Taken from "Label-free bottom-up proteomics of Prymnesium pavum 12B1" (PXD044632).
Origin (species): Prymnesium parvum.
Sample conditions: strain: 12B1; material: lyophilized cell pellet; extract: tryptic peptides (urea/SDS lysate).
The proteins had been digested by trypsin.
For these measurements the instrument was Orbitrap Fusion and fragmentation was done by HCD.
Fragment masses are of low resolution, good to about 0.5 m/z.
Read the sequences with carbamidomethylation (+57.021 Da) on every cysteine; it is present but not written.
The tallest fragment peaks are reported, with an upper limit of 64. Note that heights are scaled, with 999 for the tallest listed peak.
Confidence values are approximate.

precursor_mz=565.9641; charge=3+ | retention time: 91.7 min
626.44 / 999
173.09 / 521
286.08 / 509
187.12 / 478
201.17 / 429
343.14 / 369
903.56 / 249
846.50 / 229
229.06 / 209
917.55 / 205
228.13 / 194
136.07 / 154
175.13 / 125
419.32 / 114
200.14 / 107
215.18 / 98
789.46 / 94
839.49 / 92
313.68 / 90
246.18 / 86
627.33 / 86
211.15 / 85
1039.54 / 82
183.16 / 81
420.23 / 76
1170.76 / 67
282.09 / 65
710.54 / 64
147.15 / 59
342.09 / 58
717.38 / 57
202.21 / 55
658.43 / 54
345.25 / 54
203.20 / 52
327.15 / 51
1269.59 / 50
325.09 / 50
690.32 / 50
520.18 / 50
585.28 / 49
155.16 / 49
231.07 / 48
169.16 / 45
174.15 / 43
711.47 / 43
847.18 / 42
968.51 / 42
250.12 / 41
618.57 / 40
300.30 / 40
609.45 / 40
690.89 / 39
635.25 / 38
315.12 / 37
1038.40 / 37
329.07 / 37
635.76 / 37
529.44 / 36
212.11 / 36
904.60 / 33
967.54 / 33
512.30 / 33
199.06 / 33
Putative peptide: SLVQVMAQEYKPFR
Reliability: 99%
Chemical formula: C77H122N20O21S
Matched intensity: 25%
Bonds covered: 9 of 13
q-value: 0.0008
Protein match: Uncharacterized protein (AB1Y20_012038, A0AB34IQX5)
Location: 245-258
Organism: Prymnesium parvum
Measured neutral mass: 1694.870 Da
Fragment assignments:
  175.13 y1
  419.32 y3
  710.54 y5
  839.49 y6
  967.54 y7
  1038.40 y8
  585.28 y9²⁺
  201.17 b2
  300.30 b3
  658.43 b6
  529.44 y4-H2O
  183.16 b2-H2O
  968.51 b9-H2O
  173.09 a2
  136.07 immonium Y